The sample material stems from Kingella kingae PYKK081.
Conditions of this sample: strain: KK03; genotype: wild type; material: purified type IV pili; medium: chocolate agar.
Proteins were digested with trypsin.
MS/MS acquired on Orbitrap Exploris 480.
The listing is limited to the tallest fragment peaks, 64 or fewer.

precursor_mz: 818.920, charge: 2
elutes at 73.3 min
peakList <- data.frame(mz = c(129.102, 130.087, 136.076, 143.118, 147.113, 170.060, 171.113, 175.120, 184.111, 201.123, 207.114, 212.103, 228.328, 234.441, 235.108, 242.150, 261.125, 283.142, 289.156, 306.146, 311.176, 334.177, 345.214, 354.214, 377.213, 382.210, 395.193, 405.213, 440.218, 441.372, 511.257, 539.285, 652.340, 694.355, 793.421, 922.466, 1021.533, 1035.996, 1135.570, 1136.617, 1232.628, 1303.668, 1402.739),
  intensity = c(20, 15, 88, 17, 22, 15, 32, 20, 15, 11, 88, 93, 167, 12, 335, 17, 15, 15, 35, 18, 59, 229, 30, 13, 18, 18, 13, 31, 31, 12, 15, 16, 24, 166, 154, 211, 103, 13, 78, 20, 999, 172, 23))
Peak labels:
175.120  y1+
694.355  y6+
793.421  y7+
922.466  y8+
1021.533  y9+
1135.570  y10+
1232.628  y11+
1303.668  y12+
652.340  y12++
1402.739  y13+
235.108  b2+
334.177  b3+
405.213  b4+
207.114  a2+
143.118  int(AV-CO)
171.113  int(AV)
212.103  int(PN)
242.150  int(AVA)
283.142  int(APN)
382.210  int(VAPN)
440.218  int(PNVE)
539.285  int(PNVEV)
136.076  Y immonium
Top hit: YAVAPNVEVGAEYVR
Match confidence: confident, 99%
Lower-ranked matches: -
Modified residues: none | Chemical formula: C74H113N19O23 | Calculated monoisotopic mass: 1635.8257 Da | Share of listed intensity explained: 85% | Backbone bonds with an ion: 9 of 14 | Taxon: Kingella kingae | Stretches of unproven order: Y1-A2, G10-V14